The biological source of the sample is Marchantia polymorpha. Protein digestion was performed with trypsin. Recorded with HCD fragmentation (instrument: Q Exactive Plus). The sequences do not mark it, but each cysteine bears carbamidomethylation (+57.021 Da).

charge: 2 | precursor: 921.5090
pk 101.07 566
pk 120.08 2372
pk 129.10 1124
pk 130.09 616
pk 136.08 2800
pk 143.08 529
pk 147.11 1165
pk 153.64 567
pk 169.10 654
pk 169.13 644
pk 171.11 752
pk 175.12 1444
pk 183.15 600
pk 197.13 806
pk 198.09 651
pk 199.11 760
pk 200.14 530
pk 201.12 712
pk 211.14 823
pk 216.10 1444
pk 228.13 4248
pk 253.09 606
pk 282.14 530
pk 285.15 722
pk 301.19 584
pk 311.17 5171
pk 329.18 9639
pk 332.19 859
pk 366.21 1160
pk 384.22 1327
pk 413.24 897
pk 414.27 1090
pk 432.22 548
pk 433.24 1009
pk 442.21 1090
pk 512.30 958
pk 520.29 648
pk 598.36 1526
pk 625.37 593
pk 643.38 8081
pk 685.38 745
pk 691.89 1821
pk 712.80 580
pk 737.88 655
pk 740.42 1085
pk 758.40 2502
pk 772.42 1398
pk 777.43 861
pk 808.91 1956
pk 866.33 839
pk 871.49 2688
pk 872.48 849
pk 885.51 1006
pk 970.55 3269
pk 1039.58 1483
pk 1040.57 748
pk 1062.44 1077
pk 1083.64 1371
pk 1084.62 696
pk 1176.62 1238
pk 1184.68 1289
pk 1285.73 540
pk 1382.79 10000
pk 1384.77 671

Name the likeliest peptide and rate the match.
1) LNTMPTTLVLDPLTGQK: 99%

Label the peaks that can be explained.
101.07 (Q immonium); 129.10 (y1-18); 130.09 (y1-17); 147.11 (y1); 171.11 (internal PT-28); 183.15 (internal PL-28); 198.09 (internal NT-18); 199.11 (internal PT); 200.14 (a2); 211.14 (internal PL); 216.10 (internal NT); 228.13 (b2); 301.19 (a3); 311.17 (b3-18); 329.18 (b3); 332.19 (y3); 413.24 (internal PTTL); 433.24 (y4); 442.21 (b4-18); 512.30 (internal PTTLV); 643.38 (y6); 691.89 (y13^2); 758.40 (y7); 871.49 (y8); 970.55 (y9); 1083.64 (y10); 1184.68 (y11); 1285.73 (y12); 1382.79 (y13)
Probable co-eluting peptide: DHAGDGPDTPVFNTYGSFLSSPSPLGK, charge 3, m/z 921.77; its peaks: 253.09 (b2); 414.27 (y4); 598.36 (y6); 685.38 (y7); 772.42 (y8); 866.33 (b9); 1062.44 (b11); 1176.62 (y12)